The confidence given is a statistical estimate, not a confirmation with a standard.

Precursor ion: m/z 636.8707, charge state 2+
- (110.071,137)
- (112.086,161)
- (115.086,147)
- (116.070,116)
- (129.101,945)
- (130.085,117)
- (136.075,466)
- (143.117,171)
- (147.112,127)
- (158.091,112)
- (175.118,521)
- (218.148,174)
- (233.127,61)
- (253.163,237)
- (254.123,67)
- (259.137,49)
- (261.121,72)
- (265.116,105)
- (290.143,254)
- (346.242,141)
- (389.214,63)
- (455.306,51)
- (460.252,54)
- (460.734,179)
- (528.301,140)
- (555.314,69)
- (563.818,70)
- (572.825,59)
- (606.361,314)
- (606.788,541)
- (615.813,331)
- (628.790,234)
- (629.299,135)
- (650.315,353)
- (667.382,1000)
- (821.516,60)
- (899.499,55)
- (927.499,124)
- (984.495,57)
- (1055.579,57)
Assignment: LRK[+57.0215]PDPYKAK
How sure: 0.70
Marked peaks: {"147.112": "y1 +K", "218.148": "y2 +A", "346.242": "y3 +K", "606.361": "y5 +PY", "455.306": "b3 +LRK[+57.0215]", "667.382": "b5 +PD", "927.499": "b7 +PY", "528.301": "b8++ +K", "563.818": "b9++ +A", "129.101": "y1-H2O", "130.085": "y1-NH3", "253.163": "b2-NH3", "899.499": "a7", "389.214": "internal PYK", "460.252": "internal PYKA", "112.086": "R-NH3 immonium", "136.075": "Y immonium"}

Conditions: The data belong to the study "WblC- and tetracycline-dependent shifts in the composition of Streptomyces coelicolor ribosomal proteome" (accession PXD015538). This one is from Streptomyces coelicolor A3(2). Recorded for this sample: strain: A3(2); material: 70S ribosome fraction; genotype: wblC deletion mutant; treatment: tetracycline; dose: 0.25 µg/ml; time: 2 h. The peptides come from proteins digested with trypsin. The instrument was Q Exactive, and the fragmentation method was HCD.